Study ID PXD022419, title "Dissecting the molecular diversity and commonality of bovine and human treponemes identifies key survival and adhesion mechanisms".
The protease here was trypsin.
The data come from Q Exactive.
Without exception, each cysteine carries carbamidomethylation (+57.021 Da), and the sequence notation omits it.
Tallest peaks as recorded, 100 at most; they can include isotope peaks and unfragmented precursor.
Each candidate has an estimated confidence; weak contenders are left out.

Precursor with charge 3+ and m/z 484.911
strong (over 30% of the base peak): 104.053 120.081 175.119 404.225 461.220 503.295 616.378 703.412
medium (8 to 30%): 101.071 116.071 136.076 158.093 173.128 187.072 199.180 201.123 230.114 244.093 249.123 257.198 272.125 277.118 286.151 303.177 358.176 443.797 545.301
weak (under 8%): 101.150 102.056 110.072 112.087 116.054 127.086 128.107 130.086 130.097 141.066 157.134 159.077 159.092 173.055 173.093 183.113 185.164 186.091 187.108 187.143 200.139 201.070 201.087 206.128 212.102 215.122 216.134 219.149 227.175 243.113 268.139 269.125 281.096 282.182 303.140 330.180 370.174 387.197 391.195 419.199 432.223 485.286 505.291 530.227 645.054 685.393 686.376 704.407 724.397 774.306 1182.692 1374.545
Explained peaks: 175.12 [y1], 303.18 [y2], 404.23 [y3], 503.30 [y4], 616.38 [y5], 703.41 [y6], 277.12 [b2], 158.09 [y1-NH3], 286.15 [y2-NH3], 387.20 [y3-NH3], 485.29 [y4-H2O], 685.39 [y6-H2O], 358.18 [b3-H2O], 530.23 [b5-H2O], 102.06 [a1], 249.12 [a2], 159.08 [internal-DA-CO], 173.06 [internal-GD], 173.13 [internal-SL-CO], 183.11 [internal-SL-H2O], 187.07 [internal-DA], 201.12 [internal-SL], 212.10 [internal-TQ-H2O], 230.11 [internal-TQ], 244.09 [internal-GDA], 272.13 [internal-VGD], 101.07 [imm. Q], 104.05 [imm. M], 112.09 [imm. R-NH3], 120.08 [imm. F]
Candidate: EFVGDAMSLVTQR
Confidence: 99%
Modifications: none
Theoretical neutral mass: 1451.7079 Da
Backbone bonds with an ion: 7 of 12
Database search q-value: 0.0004
Order not fixed by the main ion series: E1-F2, V3-M7